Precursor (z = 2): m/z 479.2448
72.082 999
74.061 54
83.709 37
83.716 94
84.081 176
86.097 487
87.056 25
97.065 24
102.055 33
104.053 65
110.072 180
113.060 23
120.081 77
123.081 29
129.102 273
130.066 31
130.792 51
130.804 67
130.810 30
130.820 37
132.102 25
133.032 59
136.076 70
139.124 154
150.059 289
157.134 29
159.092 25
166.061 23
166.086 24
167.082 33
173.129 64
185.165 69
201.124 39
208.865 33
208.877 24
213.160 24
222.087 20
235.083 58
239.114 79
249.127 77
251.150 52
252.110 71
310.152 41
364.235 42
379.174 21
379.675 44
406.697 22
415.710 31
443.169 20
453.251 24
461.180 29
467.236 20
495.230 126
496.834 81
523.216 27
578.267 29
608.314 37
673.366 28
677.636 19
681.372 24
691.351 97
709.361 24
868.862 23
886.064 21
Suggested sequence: THANALTVM (0.99)
Modifications: none | Elemental formula: C40H68N12O13S | Theoretical neutral mass: 956.4750 Da | Mass error: +0.1 ppm | Matched intensity: 55% | Bonds covered: 6 of 8 | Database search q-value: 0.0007 | Precursor neutral mass: 956.475 Da
Annotation:
72.082 999 immonium V
74.061 54 a1
83.709 37 unassigned
83.716 94 unassigned
84.081 176 unassigned
86.097 487 immonium L/I
87.056 25 immonium N
97.065 24 unassigned
102.055 33 unassigned
104.053 65 immonium M
110.072 180 immonium H
113.060 23 unassigned
120.081 77 unassigned
123.081 29 unassigned
129.102 273 unassigned
130.066 31 unassigned
130.792 51 unassigned
130.804 67 unassigned
130.810 30 unassigned
130.820 37 unassigned
132.102 25 unassigned
133.032 59 unassigned
136.076 70 unassigned
139.124 154 unassigned
150.059 289 y1
157.134 29 unassigned
159.092 25 unassigned
166.061 23 unassigned
166.086 24 unassigned
167.082 33 unassigned
173.129 64 int(TV-CO)
185.165 69 unassigned
201.124 39 int(TV)
208.865 33 unassigned
208.877 24 unassigned
213.160 24 unassigned
222.087 20 unassigned
235.083 58 unassigned
239.114 79 b2
249.127 77 y2
251.150 52 unassigned
252.110 71 unassigned
310.152 41 b3
364.235 42 unassigned
379.174 21 unassigned
379.675 44 unassigned
406.697 22 unassigned
415.710 31 unassigned
443.169 20 unassigned
453.251 24 unassigned
461.180 29 unassigned
467.236 20 a5
495.230 126 b5
496.834 81 unassigned
523.216 27 unassigned
578.267 29 unassigned
608.314 37 b6
673.366 28 unassigned
677.636 19 unassigned
681.372 24 a7
691.351 97 b7-H2O
709.361 24 b7
868.862 23 unassigned
886.064 21 unassigned

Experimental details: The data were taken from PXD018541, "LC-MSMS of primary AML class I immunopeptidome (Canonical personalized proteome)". The specimen is from Homo sapiens. Conditions of this sample: material: leukemic blasts; clinical group: acute myeloid leukemia; extract: MHC class I peptides. Protease: none. Data were collected on Q Exactive HF.